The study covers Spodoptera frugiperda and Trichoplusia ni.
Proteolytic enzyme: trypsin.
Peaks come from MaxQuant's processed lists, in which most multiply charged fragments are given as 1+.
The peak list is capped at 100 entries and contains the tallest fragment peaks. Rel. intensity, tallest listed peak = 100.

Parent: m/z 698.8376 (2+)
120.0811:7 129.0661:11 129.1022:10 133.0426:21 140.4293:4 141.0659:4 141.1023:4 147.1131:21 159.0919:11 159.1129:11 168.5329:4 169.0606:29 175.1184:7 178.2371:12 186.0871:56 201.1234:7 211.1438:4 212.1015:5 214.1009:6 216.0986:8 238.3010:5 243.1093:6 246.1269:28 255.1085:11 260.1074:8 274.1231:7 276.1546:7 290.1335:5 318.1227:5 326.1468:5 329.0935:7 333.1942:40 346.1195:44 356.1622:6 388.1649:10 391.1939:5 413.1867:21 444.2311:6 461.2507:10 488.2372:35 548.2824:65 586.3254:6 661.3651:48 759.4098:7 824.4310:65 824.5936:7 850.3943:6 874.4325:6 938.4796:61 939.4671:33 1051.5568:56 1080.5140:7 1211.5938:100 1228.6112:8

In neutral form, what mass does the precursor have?
1395.661 Da, where the mass equals 2 times (m/z − 1.00728).

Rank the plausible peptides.
GQC(cam)LNYLSQWK
Match probability: 99%
Next best: none

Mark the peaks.
129.1022 y1-H2O
133.0426 imm(C(cam))
147.1131 y1
159.0919 imm(W)
169.0606 b2-NH3
186.0871 b2
201.1234 internal LS
216.0986 internal SQ
246.1269 internal C(cam)L-CO
274.1231 internal C(cam)L
318.1227 a3
329.0935 b3-NH3
333.1942 y2
346.1195 b3
388.1649 internal C(cam)LN
444.2311 y3-NH3
461.2507 y3
548.2824 y4
661.3651 y5
824.4310 y6
938.4796 y7
1051.5568 y8
1211.5938 y9